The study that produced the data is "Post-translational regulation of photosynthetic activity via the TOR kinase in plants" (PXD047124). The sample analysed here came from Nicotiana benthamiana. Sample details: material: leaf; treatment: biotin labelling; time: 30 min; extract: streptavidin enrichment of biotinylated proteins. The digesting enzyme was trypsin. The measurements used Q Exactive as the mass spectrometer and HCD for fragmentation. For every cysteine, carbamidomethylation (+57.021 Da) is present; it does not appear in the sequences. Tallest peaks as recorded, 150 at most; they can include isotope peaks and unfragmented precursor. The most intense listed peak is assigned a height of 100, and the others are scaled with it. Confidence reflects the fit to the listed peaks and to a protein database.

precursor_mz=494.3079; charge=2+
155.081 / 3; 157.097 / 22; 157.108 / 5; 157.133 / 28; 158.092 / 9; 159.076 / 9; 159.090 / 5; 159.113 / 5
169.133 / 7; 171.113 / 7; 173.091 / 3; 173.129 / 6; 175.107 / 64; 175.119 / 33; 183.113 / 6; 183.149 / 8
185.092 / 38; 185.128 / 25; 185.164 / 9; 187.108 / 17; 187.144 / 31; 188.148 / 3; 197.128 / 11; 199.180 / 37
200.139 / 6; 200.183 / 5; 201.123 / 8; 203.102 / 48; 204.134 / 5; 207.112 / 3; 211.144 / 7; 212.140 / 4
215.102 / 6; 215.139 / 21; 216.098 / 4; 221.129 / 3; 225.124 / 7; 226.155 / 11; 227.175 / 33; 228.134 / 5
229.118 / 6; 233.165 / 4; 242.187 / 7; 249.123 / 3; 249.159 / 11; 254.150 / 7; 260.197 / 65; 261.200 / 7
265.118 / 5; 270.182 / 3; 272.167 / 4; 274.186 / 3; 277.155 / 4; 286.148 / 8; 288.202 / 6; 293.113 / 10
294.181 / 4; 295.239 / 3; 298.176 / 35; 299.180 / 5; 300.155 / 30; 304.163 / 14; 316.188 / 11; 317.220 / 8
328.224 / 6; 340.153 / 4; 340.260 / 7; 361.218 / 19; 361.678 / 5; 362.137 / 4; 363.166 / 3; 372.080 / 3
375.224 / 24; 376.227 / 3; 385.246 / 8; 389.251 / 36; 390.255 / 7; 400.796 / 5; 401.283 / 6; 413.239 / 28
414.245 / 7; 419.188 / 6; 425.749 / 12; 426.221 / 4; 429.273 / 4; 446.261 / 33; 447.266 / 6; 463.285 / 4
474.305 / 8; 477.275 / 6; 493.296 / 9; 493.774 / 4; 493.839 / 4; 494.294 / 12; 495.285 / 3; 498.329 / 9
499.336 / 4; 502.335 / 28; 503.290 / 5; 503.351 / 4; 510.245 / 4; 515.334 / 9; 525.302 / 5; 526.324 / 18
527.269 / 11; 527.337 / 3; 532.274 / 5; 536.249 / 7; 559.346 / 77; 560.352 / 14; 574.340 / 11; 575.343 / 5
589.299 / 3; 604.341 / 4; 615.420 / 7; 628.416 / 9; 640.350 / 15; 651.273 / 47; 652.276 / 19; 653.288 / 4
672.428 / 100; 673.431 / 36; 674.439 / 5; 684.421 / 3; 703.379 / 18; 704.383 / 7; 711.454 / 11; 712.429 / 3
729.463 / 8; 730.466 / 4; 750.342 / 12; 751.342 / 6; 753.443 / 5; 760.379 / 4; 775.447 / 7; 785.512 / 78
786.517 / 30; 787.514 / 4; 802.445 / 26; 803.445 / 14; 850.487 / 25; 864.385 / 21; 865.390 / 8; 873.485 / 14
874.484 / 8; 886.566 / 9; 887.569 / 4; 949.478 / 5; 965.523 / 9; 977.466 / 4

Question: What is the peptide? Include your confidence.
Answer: TTILLADLK (99%)

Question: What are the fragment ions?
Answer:
| m/z | ion |
|---|---|
| 175.107 | a2 |
| 185.092 | b2-18 |
| 203.102 | b2 |
| 242.187 | y2-18 |
| 260.197 | y2 |
| 261.200 | y2 M+1 |
| 298.176 | b3-18 |
| 299.180 | b3-18 M+1 |
| 300.155 | LAD internal |
| 316.188 | b3 |
| 328.224 | TIL internal |
| 340.260 | ILL internal |
| 375.224 | y3 |
| 376.227 | y3 M+1 |
| 413.239 | LLAD internal |
| 414.245 | LLAD internal M+1 |
| 429.273 | b4 |
| 446.261 | y4 |
| 447.266 | y4 M+1 |
| 559.346 | y5 |
| 560.352 | y5 M+1 |
| 672.428 | y6 |
| 673.431 | y6 M+1 |
| 674.439 | y6 M+2 |
| 785.512 | y7 |
| 786.517 | y7 M+1 |
| 787.514 | y7 M+2 |
| 886.566 | y8 |
| 887.569 | y8 M+1 |
Further peaks fit a co-eluting peptide: DVM[Oxidation]LNLLR/2 at m/z 495.28, with y1 175.119, b2 215.102, y2 288.202, b3 362.137, y4 515.334, y5 628.416, y6 775.447